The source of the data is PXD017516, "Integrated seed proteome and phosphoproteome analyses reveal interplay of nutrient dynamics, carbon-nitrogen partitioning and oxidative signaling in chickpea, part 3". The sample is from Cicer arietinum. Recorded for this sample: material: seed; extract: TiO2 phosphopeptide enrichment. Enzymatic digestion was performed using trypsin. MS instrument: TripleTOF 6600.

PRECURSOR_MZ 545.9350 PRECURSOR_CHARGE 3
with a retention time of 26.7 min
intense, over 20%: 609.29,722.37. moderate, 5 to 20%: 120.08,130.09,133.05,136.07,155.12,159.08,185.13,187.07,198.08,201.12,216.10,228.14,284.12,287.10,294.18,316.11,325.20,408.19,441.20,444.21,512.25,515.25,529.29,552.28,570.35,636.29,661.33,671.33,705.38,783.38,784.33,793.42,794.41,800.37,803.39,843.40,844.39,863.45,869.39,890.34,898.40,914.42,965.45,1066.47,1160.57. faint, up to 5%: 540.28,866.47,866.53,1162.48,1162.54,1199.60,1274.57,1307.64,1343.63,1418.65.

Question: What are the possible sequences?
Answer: ISQEVNGDALGEEFK, confident

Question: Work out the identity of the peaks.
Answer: 120.08 is immonium F | 130.09 is y1-NH3 | 198.08 is int SQ-H2O | 201.12 is b2 | 216.10 is int SQ | 287.10 is int NGD | 294.18 is y2 | 316.11 is int GEE | 441.20 is b4-NH3 | 444.21 is int SQEV | 540.28 is b5-NH3 | 609.29 is y5 | 671.33 is b6 | 722.37 is y6 | 793.42 is y7 | 914.42 is b9 | 965.45 is y9 | 1160.57 is y11-H2O | 1418.65 is y13-NH3

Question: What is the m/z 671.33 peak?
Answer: m/z 671.33 = b6; the first 6 residues (ISQEVN), charge 1+.

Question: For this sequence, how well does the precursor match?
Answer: The calculated m/z equals 545.9335; accordingly, the error equals +2.7 ppm.

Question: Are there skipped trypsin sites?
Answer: No.